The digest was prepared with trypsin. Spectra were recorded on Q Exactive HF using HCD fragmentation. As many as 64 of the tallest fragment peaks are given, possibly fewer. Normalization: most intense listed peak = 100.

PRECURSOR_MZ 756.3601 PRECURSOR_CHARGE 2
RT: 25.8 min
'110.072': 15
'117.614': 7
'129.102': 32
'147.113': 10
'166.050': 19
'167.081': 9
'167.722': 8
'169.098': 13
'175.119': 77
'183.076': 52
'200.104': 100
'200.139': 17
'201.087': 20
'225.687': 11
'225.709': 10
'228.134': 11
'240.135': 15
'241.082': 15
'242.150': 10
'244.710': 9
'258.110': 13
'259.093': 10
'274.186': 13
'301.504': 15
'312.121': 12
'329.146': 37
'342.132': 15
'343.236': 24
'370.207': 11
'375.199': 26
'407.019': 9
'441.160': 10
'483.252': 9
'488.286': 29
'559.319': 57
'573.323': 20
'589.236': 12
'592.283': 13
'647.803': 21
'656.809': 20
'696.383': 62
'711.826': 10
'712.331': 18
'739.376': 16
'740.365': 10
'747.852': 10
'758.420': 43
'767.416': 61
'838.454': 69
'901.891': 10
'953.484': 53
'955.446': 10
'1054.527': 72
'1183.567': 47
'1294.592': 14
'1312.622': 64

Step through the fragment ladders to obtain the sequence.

The precursor's neutral mass is 1510.706 Da, given m/z 756.3601 and charge 2+.

The y-ion series, read from the C-terminus, with a start of 19.018 (water plus a proton):
y1 175.119: +156.101 = R
y3 375.199: +200.080 = perhaps A + E (order unknown)
y4 488.286: +113.087 = L/I
y5 559.319: +71.033 = A
y6 696.383: +137.064 = H
y7 767.416: +71.033 = A
y8 838.454: +71.038 = A
y9 953.484: +115.030 = D
y10 1054.527: +101.043 = T
y11 1183.567: +129.040 = E
y12 1312.622: +129.055 = E
Subtracting the last y ion from MH+: 199.09 = perhaps A + Q (order unknown)

From a start of one proton (1.007), the b ions read from the N-terminal end:
b2 200.104: +199.097 = perhaps A + Q (order unknown)
b3 329.146: +129.042 = E

Sequence with mass gaps: [199.097 Da]EETDAAHAL[200.080 Da]R. Leu and Ile weigh the same, so both are written L.

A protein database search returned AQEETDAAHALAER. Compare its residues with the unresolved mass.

199.097: AQ, 199.096 by calculation
200.080: AE, 200.080 by calculation
The whole peptide comes to 1510.701 Da, against 1510.706 measured.

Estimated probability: 0.99
Fragment assignments: 175.119 = y_1 | 375.199 = y_3 | 488.286 = y_4 | 559.319 = y_5 | 696.383 = y_6 | 767.416 = y_7 | 838.454 = y_8 | 953.484 = y_9 | 1054.527 = y_10 | 1183.567 = y_11 | 592.283 = y_11^2 | 1312.622 = y_12 | 656.809 = y_12^2 | 200.104 = b_2 | 329.146 = b_3 | 1294.592 = y_12-H2O | 647.803 = y_12-H2O^2 | 711.826 = y_13-H2O^2 | 712.331 = y_13-NH3^2 | 183.076 = b_2-NH3 | 312.121 = b_3-NH3 | 441.160 = b_4-NH3 | 747.852 = parent-NH3^2 | 201.087 = int. AE | 241.082 = int. EE-H2O | 258.110 = int. QE | 259.093 = int. EE | 110.072 = immonium H